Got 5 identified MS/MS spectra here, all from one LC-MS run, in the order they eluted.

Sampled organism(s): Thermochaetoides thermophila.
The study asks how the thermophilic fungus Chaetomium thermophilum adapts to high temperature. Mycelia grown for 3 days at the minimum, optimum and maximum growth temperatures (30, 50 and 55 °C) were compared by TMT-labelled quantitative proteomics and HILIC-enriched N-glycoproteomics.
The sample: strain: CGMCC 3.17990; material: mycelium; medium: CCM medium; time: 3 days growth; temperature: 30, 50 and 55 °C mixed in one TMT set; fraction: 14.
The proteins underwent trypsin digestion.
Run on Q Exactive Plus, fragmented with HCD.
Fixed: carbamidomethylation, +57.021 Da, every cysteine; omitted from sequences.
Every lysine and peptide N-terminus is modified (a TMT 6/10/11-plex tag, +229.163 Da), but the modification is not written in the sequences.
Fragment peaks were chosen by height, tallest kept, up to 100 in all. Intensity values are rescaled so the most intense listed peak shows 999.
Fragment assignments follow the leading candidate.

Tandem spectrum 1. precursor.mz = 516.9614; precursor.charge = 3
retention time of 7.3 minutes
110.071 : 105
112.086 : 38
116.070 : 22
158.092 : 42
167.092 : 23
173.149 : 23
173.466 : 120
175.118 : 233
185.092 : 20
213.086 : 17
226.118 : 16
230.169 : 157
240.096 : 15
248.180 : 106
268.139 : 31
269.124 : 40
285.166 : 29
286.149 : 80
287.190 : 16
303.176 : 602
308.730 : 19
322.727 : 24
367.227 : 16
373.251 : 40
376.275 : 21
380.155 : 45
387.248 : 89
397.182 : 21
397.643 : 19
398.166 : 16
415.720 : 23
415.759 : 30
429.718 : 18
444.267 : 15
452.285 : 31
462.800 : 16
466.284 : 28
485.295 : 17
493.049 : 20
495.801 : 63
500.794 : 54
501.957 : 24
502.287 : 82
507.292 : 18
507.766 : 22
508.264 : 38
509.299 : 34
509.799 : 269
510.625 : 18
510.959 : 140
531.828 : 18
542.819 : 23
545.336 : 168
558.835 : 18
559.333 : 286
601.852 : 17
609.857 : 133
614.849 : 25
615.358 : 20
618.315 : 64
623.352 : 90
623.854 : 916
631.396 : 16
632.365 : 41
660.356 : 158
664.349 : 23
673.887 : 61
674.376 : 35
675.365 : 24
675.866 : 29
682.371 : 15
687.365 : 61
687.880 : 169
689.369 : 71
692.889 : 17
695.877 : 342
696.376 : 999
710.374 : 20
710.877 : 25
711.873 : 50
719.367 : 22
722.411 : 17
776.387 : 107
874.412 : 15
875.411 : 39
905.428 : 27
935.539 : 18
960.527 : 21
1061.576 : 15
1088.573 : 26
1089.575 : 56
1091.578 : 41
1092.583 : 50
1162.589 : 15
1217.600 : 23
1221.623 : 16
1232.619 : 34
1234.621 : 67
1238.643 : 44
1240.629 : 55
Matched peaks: imm R-17 = 112.086, y(1)-17 = 158.092, y(1) = 175.118, intact tag = 230.169, y(2)-18 = 285.166, y(2)-17 = 286.149, b(1) = 287.190, y(2) = 303.176, b(2)^2 = 322.727, b(3)^2 = 387.248, b(4)^2 = 415.759, b(5)^2 = 466.284, b(6)-18^2 = 500.794, b(6)^2 = 509.799, parent-18^3 = 510.959, b(7)^2 = 559.333, b(8)-18^2 = 614.849, y(5) = 618.315, b(8)^2 = 623.854, b(9)^2 = 687.880, y(6) = 719.367, y(7) = 776.387, y(8) = 905.428
Putative IDs:
1. GKEGTSVEQR	99%
Modifications: only the fixed ones | Elemental formula: C59[13C]8H115N17[15N]2O22 | Share of listed intensity explained: 45% | Order taken from the database: none

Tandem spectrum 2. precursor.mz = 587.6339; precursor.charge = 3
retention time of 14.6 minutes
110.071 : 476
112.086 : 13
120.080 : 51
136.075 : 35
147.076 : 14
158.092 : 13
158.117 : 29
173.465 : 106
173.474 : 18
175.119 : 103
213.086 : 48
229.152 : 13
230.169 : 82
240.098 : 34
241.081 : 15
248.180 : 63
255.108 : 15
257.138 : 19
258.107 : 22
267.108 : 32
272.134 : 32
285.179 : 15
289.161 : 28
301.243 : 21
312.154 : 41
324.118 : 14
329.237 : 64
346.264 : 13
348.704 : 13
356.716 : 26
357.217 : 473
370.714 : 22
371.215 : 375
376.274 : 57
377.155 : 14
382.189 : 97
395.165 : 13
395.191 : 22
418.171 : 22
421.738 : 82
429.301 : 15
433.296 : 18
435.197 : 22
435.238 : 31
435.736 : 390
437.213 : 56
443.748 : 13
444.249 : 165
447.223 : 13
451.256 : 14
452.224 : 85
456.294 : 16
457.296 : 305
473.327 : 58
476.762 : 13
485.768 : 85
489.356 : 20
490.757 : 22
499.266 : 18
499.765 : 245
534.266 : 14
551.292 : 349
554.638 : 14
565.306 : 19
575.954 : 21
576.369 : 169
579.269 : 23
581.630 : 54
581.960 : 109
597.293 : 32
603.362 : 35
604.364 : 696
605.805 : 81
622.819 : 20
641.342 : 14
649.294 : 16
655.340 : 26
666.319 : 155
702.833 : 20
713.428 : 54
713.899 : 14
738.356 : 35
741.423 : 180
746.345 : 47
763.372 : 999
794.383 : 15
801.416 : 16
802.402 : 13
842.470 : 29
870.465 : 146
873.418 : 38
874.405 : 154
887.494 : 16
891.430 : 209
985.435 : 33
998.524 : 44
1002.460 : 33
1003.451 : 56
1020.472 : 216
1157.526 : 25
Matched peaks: imm H = 110.071, imm R-17 = 112.086, imm F = 120.080, imm Y = 136.075, y(1)-17 = 158.092, y(1) = 175.119, internal PD = 213.086, intact tag = 230.169, internal EQ-18 = 240.098, internal EQ = 258.107, internal HE = 267.108, y(2)-17 = 272.134, y(2) = 289.161, a(1) = 301.243, internal PDV = 312.154, b(1) = 329.237, b(4)^2 = 371.215, internal HEQ-18 = 377.155, y(6)^2 = 382.189, internal HEQ = 395.165, a(2) = 429.301, y(3)-17 = 435.197, b(5)^2 = 435.736, y(7)-18^2 = 437.213, y(3) = 452.224, b(2) = 457.296, b(6)-18^2 = 490.757, b(6)^2 = 499.765, y(4)-17 = 534.266, y(4) = 551.292, a(3) = 576.369, y(9)^2 = 579.269, parent-18^3 = 581.630, parent-17^3 = 581.960, b(8)-17^2 = 597.293, b(3) = 604.364, b(8)^2 = 605.805, y(5)-17 = 649.294, b(9)^2 = 655.340, y(5) = 666.319, a(4) = 713.428, b(4) = 741.423, y(6)-17 = 746.345, y(6) = 763.372, a(5) = 842.470, b(5) = 870.465, y(7)-18 = 873.418, y(7)-17 = 874.405, y(7) = 891.430, b(6) = 998.524, y(8)-18 = 1002.460, y(8)-17 = 1003.451, y(8) = 1020.472, y(9) = 1157.526
Putative IDs:
1. VQFHEQPDVYNR	99%
Modifications: only the fixed ones | Elemental formula: C76[13C]4H118N21[15N]O23 | Share of listed intensity explained: 79% | Order taken from the database: none

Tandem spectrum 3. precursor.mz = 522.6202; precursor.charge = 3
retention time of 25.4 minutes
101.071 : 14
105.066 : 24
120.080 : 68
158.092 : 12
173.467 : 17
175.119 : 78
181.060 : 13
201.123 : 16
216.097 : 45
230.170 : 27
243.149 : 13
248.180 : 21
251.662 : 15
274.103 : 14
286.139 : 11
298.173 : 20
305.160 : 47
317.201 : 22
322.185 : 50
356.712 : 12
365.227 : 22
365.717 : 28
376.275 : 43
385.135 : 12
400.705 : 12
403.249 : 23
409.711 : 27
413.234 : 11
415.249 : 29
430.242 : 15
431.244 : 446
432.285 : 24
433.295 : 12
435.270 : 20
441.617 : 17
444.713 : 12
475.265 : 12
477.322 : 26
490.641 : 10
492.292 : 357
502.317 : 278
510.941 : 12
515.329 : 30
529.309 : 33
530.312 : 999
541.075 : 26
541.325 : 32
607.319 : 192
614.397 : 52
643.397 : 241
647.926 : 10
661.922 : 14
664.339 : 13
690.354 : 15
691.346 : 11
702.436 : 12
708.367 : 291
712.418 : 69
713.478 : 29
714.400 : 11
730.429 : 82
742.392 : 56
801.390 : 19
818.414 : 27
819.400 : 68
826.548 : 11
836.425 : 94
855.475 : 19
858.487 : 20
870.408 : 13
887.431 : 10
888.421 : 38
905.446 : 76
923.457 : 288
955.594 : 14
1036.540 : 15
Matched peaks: imm Q = 101.071, imm F = 120.080, y(1)-17 = 158.092, y(1) = 175.119, internal LS = 201.123, internal SQ = 216.097, intact tag = 230.170, internal TDG = 274.103, internal DGL = 286.139, y(2)-17 = 305.160, b(1) = 317.201, y(2) = 322.185, a(2) = 403.249, y(7)-18^2 = 409.711, b(2)-18 = 413.234, b(2) = 431.244, y(3) = 435.270, y(4)-17 = 475.265, y(4) = 492.292, a(3) = 502.317, b(3) = 530.312, y(5) = 607.319, b(4) = 643.397, y(6)-18 = 690.354, y(6)-17 = 691.346, a(5) = 702.436, y(6) = 708.367, b(5)-18 = 712.418, b(5) = 730.429, y(7)-18 = 818.414, y(7)-17 = 819.400, y(7) = 836.425, b(6) = 858.487, y(8)-18 = 905.446, y(8) = 923.457, y(9) = 1036.540
Putative IDs:
1. SNVLSQTDGLFR	99%
Modifications: only the fixed ones | Elemental formula: C65[13C]4H113N18[15N]O22 | Share of listed intensity explained: 83% | Order taken from the database: none

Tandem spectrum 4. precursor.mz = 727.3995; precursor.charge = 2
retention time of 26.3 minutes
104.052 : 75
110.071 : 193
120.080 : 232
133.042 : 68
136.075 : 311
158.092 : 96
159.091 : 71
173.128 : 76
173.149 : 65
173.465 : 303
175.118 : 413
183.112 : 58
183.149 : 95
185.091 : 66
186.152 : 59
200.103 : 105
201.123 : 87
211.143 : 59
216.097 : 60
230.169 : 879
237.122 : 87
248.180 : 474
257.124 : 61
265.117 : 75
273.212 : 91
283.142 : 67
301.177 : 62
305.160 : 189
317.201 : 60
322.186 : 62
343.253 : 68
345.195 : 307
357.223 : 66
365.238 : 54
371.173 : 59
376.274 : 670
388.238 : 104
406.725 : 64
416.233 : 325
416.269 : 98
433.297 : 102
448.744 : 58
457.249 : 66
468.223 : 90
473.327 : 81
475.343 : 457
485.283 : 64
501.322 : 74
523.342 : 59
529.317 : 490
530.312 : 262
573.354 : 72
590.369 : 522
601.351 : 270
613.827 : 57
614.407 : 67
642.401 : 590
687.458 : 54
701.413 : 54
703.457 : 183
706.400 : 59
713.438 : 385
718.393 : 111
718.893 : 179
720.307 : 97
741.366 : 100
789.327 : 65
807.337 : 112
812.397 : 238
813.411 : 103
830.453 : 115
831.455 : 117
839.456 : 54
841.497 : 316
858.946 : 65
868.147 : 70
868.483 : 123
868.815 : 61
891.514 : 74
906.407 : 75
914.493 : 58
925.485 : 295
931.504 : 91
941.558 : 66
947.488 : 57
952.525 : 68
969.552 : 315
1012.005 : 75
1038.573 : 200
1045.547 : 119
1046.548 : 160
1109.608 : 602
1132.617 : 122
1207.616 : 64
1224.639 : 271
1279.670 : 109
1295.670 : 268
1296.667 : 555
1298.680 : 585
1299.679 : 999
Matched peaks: imm F = 120.080, imm Y = 136.075, y(1)-17 = 158.092, y(1) = 175.118, intact tag = 230.169, y(2)-17 = 305.160, a(1) = 317.201, y(2) = 322.186, b(1) = 345.195, a(2) = 388.238, b(2) = 416.233, y(3)-17 = 468.223, a(3) = 501.322, b(3) = 529.317, a(4) = 614.407, b(4) = 642.401, b(5) = 713.438, parent-18^2 = 718.393, parent-17^2 = 718.893, y(5) = 741.366, y(6) = 812.397, b(6) = 841.497, y(7) = 925.485, a(7) = 941.558, b(7)-17 = 952.525, b(7) = 969.552, y(8) = 1038.573, y(9) = 1109.608, b(8) = 1132.617
Putative IDs:
1. DALLAQQYFR	99%
Modifications: only the fixed ones | Elemental formula: C64[13C]4H105N16[15N]O18 | Share of listed intensity explained: 41% | Order taken from the database: none

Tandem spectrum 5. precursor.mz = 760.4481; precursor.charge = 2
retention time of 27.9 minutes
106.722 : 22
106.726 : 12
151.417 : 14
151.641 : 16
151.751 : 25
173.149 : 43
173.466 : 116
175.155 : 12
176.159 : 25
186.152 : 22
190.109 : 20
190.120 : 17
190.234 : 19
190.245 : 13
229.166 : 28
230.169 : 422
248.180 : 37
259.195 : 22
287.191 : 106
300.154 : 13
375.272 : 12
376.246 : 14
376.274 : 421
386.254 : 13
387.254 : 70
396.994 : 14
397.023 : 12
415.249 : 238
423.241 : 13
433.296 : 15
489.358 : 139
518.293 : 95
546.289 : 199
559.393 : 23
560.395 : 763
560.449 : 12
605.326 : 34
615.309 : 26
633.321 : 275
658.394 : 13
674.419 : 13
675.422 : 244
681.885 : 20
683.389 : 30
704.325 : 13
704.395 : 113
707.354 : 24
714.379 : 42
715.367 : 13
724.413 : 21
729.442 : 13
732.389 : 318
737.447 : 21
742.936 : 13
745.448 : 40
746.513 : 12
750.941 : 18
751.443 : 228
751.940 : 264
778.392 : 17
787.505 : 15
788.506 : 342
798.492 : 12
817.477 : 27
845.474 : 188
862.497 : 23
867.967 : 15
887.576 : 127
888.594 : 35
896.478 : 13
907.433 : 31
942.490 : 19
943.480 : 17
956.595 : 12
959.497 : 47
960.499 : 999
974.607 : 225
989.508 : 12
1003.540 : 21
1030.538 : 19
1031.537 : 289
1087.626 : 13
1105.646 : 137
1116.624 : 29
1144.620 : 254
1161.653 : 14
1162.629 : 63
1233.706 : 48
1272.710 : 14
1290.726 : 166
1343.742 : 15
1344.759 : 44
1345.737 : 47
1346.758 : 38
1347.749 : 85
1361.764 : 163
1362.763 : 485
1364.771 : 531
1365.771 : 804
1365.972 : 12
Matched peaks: intact tag = 230.169, a(1) = 259.195, b(1) = 287.191, internal LDA = 300.154, y(1) = 376.274, a(2) = 387.254, b(2) = 415.249, y(2) = 489.358, a(3) = 518.293, b(3) = 546.289, y(3) = 560.395, a(4) = 605.326, b(4)-18 = 615.309, b(4) = 633.321, y(4)-17 = 658.394, y(4) = 675.422, a(5) = 704.395, b(5)-18 = 714.379, b(5)-17 = 715.367, b(5) = 732.389, parent-18^2 = 751.443, parent-17^2 = 751.940, y(5) = 788.506, a(6) = 817.477, b(6) = 845.474, y(6) = 887.576, b(7)-18 = 942.490, b(7)-17 = 943.480, y(7)-18 = 956.595, b(7) = 960.499, y(7) = 974.607, a(8) = 1003.540, b(8) = 1031.537, y(8)-18 = 1087.626, y(8) = 1105.646, a(9) = 1116.624, b(9) = 1144.620, y(9) = 1233.706
Putative IDs:
1. GQMSVLDALK	99%
Modifications: only the fixed ones | Elemental formula: C61[13C]8H120N14[15N]2O19S | Share of listed intensity explained: 66% | Order taken from the database: none